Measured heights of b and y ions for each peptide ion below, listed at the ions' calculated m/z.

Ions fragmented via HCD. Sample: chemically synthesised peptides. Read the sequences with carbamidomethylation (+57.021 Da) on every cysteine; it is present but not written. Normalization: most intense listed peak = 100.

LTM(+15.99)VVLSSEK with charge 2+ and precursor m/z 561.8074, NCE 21
	147.113 -> 5 y1
	215.139 -> 73 b2
	276.155 -> 4 y2
	362.174 -> 31 b3
	363.187 -> 20 y3
	450.219 -> 47 y4
	454.742 -> 96 y8^2+
	461.243 -> 32 b4
	505.265 -> 89 y9^2+
	560.311 -> 34 b5
	563.304 -> 61 y5
	662.372 -> 67 y6
	673.395 -> 18 b6
	760.427 -> 6 b7
	761.440 -> 69 y7
	908.476 -> 100 y8
	976.502 -> 2 b9
	1009.523 -> 17 y9

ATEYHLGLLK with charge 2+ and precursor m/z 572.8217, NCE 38
	147.113 -> 100 y1
	173.092 -> 36 b2
	260.197 -> 49 y2
	302.135 -> 12 b3
	340.726 -> 23 y6^2+
	373.281 -> 6 y3
	422.258 -> 24 y7^2+
	430.302 -> 70 y4
	465.198 -> 3 b4
	486.779 -> 6 y8^2+
	537.303 -> 10 y9^2+
	543.386 -> 69 y5
	602.257 -> 28 b5
	680.445 -> 61 y6
	715.341 -> 16 b6
	772.362 -> 51 b7
	843.509 -> 43 y7
	885.446 -> 24 b8
	972.551 -> 31 y8
	1073.599 -> 8 y9

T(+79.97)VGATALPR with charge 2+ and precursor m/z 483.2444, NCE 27
	175.119 -> 3 y1
	272.172 -> 12 y2
	281.090 -> 5 b2
	338.111 -> 2 b3
	385.256 -> 8 y3
	392.737 -> 8 y8^2+
	456.293 -> 18 y4
	557.341 -> 35 y5
	628.378 -> 51 y6
	685.399 -> 100 y7
	784.468 -> 23 y8

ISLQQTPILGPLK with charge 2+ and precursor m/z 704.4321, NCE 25
	147.113 -> 7 y1
	201.123 -> 23 b2
	314.207 -> 6 b3
	357.250 -> 11 y3
	369.250 -> 3 y7^2+
	414.271 -> 46 y4
	442.266 -> 27 b4
	483.803 -> 2 y9^2+
	527.355 -> 22 y5
	547.832 -> 31 y10^2+
	570.325 -> 16 b5
	604.374 -> 49 y11^2+
	640.439 -> 2 y6
	647.890 -> 15 y12^2+
	671.372 -> 15 b6
	737.492 -> 100 y7
	768.425 -> 1 b7
	838.540 -> 81 y8
	881.509 -> 7 b8
	966.598 -> 97 y9
	994.593 -> 7 b9
	1051.615 -> 4 b10
	1094.657 -> 38 y10
	1207.741 -> 10 y11
	1261.751 -> 3 b12
	1294.773 -> 10 y12

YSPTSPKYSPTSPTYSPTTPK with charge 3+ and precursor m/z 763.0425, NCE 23
	244.166 -> 12 y2
	251.103 -> 25 b2
	449.203 -> 2 b4
	496.258 -> 91 y9^2+
	536.235 -> 4 b5
	539.774 -> 28 y10^2+
	543.314 -> 10 y5
	605.293 -> 9 b11^2+
	630.346 -> 14 y6
	638.825 -> 9 y12^2+
	648.809 -> 14 b12^2+
	697.335 -> 2 b13^2+
	747.859 -> 4 b14^2+
	761.383 -> 9 b7
	763.872 -> 100 y14^2+
	793.409 -> 16 y7
	876.446 -> 13 y16^2+
	894.457 -> 11 y8
	919.962 -> 12 y17^2+
	970.486 -> 6 y18^2+
	991.509 -> 54 y9
	1011.478 -> 11 b9
	1019.012 -> 49 y19^2+
	1062.528 -> 2 y20^2+
	1078.542 -> 9 y10
	1209.579 -> 11 b11
	1296.611 -> 20 b12